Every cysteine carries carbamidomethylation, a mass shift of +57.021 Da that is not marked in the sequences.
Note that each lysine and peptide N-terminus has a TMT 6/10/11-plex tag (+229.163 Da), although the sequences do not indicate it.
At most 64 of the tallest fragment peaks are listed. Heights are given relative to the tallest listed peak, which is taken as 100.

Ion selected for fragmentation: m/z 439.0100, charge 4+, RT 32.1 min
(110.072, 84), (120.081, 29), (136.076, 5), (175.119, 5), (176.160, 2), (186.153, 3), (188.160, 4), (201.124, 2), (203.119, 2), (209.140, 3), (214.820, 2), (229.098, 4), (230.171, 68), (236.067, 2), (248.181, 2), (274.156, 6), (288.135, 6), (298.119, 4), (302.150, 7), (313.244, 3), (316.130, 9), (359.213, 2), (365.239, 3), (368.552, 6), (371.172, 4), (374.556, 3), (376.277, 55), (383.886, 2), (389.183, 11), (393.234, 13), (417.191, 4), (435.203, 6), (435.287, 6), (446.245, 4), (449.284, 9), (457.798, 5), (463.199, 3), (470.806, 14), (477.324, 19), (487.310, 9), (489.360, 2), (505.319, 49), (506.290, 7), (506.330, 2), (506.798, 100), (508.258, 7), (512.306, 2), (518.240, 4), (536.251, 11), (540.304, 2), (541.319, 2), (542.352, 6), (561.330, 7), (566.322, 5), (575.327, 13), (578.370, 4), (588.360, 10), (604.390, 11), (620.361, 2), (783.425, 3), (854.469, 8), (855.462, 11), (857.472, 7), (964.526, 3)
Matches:
#1 YFKDHVEK (confidence 90%)
Formula: C74[13C]12H132N15[15N]3O20; Precursor error: -4.0 ppm; Intensity explained: 65%; Cleavages seen: 7 of 7; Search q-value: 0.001
Assigned peaks: {"110.072": "imm H", "120.081": "imm F", "136.076": "imm Y", "230.171": "intact tag", "365.239": "a1", "376.277": "y1", "383.886": "b5^3", "393.234": "b1", "449.284": "b3^2", "487.310": "y2-18", "505.319": "y2", "506.798": "b4^2", "512.306": "a2", "540.304": "b2", "566.322": "b5-18^2", "575.327": "b5^2", "604.390": "y3", "620.361": "internal FKD"}

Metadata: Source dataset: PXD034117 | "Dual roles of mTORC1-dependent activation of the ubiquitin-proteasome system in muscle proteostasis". Taxonomy: Mus musculus. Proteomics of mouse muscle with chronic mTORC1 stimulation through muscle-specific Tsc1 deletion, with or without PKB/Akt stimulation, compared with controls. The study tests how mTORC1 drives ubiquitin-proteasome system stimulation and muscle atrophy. Gastrocnemius or tibialis anterior lysed in SDC, trypsin digested, TMT 10-plex labeled, high-pH fractionated into 12 fractions; nanoLC (EASY-nLC 1000, C18, 90 min gradient) on Q Exactive HF, HCD. Experimental condition: material: skeletal muscle. Enzyme used for proteolysis: trypsin. MS used: Q Exactive HF.